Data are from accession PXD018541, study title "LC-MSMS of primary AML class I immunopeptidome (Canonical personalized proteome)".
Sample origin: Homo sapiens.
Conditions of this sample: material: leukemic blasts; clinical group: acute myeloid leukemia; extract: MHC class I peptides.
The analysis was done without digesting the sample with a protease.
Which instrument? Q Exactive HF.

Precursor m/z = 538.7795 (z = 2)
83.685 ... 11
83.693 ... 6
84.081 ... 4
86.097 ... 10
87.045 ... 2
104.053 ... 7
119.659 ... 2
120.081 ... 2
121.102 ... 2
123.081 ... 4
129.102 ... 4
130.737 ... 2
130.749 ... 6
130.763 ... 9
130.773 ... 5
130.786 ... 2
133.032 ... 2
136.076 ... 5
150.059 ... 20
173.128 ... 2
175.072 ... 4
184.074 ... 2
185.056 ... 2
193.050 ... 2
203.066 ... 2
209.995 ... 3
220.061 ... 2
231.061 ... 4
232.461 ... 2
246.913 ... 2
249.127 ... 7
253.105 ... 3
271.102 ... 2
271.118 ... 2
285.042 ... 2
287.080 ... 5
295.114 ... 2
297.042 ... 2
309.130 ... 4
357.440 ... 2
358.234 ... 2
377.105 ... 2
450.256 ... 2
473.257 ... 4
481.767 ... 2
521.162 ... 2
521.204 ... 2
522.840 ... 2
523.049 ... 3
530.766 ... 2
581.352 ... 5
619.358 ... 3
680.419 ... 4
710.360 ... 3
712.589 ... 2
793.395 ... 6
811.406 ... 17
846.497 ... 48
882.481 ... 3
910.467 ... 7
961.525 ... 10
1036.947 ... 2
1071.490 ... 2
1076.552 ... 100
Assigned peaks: y1 +M (150.059); y2 +V (249.127); y5 +RLT (619.358); y7 +AR (846.497); y8 +D (961.525); b2 +DD (231.061); b6-NH3 (710.360); b7-NH3 (811.406); b8-NH3 (910.467); a2 (203.066); parent (1076.552); immonium L/I (86.097); immonium M (104.053)
Top candidate: DDARRLTVM, 99%
PTMs: none
Bonds covered: 5 of 8
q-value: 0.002
Protein match: Filamin-B (FLNB, O75369)
Location: 2285-2293
Species: Homo sapiens
Order taken from the database: A3-R4, R5-T7